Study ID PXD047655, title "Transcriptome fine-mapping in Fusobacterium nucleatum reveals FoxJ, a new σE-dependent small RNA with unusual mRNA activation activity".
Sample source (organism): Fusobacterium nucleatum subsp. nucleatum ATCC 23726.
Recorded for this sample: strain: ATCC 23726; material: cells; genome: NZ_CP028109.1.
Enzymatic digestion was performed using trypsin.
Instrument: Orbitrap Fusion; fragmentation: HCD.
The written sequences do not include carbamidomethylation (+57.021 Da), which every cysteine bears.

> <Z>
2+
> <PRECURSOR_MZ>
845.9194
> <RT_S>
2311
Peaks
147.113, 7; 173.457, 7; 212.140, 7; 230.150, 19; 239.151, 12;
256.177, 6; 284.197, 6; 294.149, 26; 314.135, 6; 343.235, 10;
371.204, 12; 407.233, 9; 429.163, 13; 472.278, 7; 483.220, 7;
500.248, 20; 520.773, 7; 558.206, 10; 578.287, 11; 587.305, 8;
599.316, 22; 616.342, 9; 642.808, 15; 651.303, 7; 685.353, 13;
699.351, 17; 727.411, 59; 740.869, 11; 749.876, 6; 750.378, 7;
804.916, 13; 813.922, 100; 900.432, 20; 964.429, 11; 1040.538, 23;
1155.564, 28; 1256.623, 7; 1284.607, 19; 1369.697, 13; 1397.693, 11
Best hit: VRDEVKPTDDELM[+15.9949]K - very high, 99%
PTMs: oxidation on M13
Precursor mass error: -0.1 ppm
Matched intensity: 86%
Bonds covered: 10 of 13
Protein's organism: Fusobacterium nucleatum
Residues whose order the peaks leave open: V1-R2, P7-D9
Peak annotations: 147.11 -> y1+, 230.15 -> y2-CH4SO+, 239.15 -> b2-NH3+, 256.18 -> b2+, 294.15 -> y2+, 314.14 -> int PTD, 343.24 -> y3-CH4SO+, 371.20 -> b3+, 407.23 -> y3+, 429.16 -> int PTDD, 472.28 -> y4-CH4SO+, 483.22 -> b4-NH3+, 500.25 -> b4+, 520.77 -> b9++, 558.21 -> int PTDDE, 578.29 -> b10++, 587.31 -> y5-CH4SO+, 599.32 -> b5+, 642.81 -> b11++, 651.30 -> y5+, 699.35 -> b12++, 727.41 -> b6+, 813.92 -> precursor-CH4SO++, 900.43 -> y8-CH4SO+, 964.43 -> y8+, 1040.54 -> b9+, 1155.56 -> b10+, 1284.61 -> b11+, 1369.70 -> a12+, 1397.69 -> b12+